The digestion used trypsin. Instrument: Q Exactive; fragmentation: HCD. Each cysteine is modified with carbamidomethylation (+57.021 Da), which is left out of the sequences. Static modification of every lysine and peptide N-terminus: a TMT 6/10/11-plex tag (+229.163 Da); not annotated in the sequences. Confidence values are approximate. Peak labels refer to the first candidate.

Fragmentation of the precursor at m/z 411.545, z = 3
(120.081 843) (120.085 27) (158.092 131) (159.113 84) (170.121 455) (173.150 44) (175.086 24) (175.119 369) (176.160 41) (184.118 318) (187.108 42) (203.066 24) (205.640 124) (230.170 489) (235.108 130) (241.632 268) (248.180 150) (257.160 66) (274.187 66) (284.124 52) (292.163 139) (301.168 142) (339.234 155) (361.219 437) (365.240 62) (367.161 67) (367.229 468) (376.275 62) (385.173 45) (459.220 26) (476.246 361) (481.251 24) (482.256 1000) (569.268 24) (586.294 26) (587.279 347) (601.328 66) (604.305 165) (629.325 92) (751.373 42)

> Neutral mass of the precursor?
The neutral mass is 1231.613 Da, from (m/z − 1.00728) × 3.

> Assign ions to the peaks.
mz,ion
175.119,y1
274.187,y2
361.219,y3
476.246,y4
604.305,y5
751.373,y6
367.229,b1
184.118,b1++
482.256,b2
241.632,b2++
629.325,b3
158.092,y1-NH3
257.160,y2-NH3
459.220,y4-NH3
586.294,y5-H2O
587.279,y5-NH3
339.234,a1
601.328,a3
159.113,int SV-CO
187.108,int SV
203.066,int DS
120.081,immonium F
230.170,whole tag

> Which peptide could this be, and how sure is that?
HDFQDSVR
Posterior probability: 99%